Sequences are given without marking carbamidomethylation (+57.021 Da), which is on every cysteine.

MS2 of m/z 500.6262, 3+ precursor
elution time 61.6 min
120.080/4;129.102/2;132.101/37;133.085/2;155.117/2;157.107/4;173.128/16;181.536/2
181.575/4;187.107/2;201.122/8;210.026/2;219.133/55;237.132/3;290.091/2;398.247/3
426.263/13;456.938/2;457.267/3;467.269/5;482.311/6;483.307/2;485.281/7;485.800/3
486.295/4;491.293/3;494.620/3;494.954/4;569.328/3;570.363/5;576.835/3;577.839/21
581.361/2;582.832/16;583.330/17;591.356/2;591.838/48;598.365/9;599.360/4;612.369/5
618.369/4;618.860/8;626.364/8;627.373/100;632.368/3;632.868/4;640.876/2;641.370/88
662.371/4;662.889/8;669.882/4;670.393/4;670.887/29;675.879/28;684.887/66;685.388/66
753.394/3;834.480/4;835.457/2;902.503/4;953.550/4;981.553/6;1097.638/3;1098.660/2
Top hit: RQLSLPRFPSVSL
ID confidence: secure
Modified residues: none
Chemical formula: C68H114N20O18
Bonds covered: 7 of 12
Source protein: Proline-rich protein 4 (PRR4, Q16378)
Residues: 100-112
Protein's organism: Homo sapiens
Measured neutral mass: 1498.857 Da
Residues whose order the peaks leave open: R1-L3, P6-R7, F8-S10
Peak assignments: 132.101 (y1); 219.133 (y2); 902.503 (y8); 398.247 (b3); 485.281 (b4); 598.365 (b5); 426.263 (b7(2+)); 591.838 (b10(2+)); 641.370 (b11(2+)); 684.887 (b12(2+)); 201.122 (y2-H2O); 467.269 (b4-H2O); 834.480 (b7-NH3); 981.553 (b8-NH3); 582.832 (b10-H2O(2+)); 583.330 (b10-NH3(2+)); 632.368 (b11-H2O(2+)); 675.879 (b12-H2O(2+)); 494.620 (parent-H2O(3+)); 494.954 (parent-NH3(3+)); 187.107 (int(SV)); 120.080 (imm. F); 632.868 (b11-H2O(2+)+i); 685.388 (b12(2+)+i)

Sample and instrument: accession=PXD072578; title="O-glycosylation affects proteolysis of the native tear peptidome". Sample source (organism): Homo sapiens. The sample: material: tear fluid; extract: endogenous peptides (10 kDa filtrate). No digest: the peptides were measured without adding a protease. Instrument = Orbitrap Eclipse; fragmentation = HCD.